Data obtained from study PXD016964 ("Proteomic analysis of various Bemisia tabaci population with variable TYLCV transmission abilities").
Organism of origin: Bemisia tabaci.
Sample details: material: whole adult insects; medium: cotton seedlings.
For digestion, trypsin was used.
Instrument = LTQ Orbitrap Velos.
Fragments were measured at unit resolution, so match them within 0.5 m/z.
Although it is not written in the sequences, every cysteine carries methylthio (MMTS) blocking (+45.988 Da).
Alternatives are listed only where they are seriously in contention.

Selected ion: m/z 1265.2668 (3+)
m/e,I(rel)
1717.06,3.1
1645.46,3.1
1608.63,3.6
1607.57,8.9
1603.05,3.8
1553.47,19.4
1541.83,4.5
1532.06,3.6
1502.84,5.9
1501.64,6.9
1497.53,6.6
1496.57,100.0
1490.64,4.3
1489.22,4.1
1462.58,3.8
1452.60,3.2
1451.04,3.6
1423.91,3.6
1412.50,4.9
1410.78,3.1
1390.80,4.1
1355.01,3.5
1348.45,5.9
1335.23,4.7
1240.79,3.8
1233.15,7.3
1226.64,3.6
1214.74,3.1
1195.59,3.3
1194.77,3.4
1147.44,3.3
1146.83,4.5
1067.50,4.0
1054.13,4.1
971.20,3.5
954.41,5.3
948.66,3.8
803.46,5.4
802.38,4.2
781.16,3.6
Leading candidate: FVDPMVLPPEYGGVGPELDPEQLQ(deam)QYIFENESR
Confidence: very low
Other possibilities: FVDPMVLPPEYGGVGPELDPEQLQQ(deam)YIFENESR, very low; FVDPMVLPPEYGGVGPELDPEQ(deam)LQQYIFENESR, very low; FVDPMVLPPEYGGVGPELDPEQLQQYIFEN(deam)ESR, very low
Protein match: CRAL-TRIO domain-containing protein (BEMITA_LOCUS12942, A0A9P0ANP4) | Position in protein: 227-259 | Species: Bemisia tabaci | Measured neutral mass: 3792.779 Da
Fragment ions (best match):
802.38: b7
1240.79: b23++
1335.23: y23++
1496.57: y26++
1501.64: b14
1553.47: y27++
1603.05: y28++
1645.46: b29++
1717.06: y30++